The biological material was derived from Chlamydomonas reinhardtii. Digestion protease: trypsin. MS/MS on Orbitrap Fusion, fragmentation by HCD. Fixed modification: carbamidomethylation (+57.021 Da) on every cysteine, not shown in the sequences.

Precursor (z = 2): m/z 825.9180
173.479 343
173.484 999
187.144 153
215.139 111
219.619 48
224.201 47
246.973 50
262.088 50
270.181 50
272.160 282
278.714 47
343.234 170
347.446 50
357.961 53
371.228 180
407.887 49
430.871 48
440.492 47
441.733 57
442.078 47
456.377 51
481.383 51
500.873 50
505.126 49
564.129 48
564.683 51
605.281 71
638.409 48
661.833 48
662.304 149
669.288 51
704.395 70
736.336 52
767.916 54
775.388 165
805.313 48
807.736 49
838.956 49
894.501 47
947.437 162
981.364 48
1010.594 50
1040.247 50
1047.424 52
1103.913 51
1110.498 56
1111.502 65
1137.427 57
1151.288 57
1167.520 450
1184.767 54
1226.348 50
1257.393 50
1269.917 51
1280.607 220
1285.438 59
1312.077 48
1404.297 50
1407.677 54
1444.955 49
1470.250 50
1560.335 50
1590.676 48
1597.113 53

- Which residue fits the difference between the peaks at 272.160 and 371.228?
  The difference is 99.068, which corresponds to valine (V), residue mass 99.068.

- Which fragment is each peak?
  187.14  a2
215.14  b2
270.18  internal LGV
272.16  b3
343.23  a4
371.23  b4
605.28  y5
662.30  y6
704.40  b7
775.39  y7
947.44  y9
1110.50  y10
1111.50  y10 isotope
1167.52  y11
1280.61  y12

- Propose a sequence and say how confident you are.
  TLGVIGYGDIGQACAR
Posterior probability: 0.99

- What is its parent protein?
  D-isomer specific 2-hydroxyacid dehydrogenase NAD-binding domain-containing protein (CHLRE_16g689700v5, A0A2K3CU69), residues 203 to 218.

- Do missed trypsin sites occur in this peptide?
  None were missed.

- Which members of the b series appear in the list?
  b2, b3, b4 and b7.